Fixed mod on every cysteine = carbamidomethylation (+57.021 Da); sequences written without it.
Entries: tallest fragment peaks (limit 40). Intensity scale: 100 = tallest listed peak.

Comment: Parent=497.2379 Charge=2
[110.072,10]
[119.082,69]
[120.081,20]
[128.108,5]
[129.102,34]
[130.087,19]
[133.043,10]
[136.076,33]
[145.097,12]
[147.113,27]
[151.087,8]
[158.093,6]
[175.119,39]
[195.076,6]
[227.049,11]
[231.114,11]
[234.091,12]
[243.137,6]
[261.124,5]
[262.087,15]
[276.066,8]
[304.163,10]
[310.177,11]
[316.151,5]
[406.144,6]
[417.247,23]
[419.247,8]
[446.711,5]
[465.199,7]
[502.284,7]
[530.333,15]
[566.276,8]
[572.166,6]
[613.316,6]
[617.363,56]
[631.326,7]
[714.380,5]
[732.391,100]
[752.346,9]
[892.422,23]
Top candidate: TCDSLLER
Est. probability: 99%
Monoisotopic mass: 992.4597 Da
Precursor error: +1.6 ppm
Precursor neutral mass: 992.461 Da
Peak assignments: {"133.043": "imm. C(cam)", "158.093": "y1-NH3", "175.119": "y1", "234.091": "a2", "262.087": "b2", "276.066": "internal CD", "304.163": "y2", "316.151": "internal DSL", "417.247": "y3", "446.711": "y7^2", "530.333": "y4", "617.363": "y5", "714.380": "y6-H2O", "732.391": "y6", "892.422": "y7"}

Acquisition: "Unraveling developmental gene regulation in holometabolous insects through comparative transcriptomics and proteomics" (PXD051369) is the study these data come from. Biological source: Bombyx mori. The proteins underwent trypsin digestion. Instrument: Orbitrap Exploris 480; fragmentation: HCD.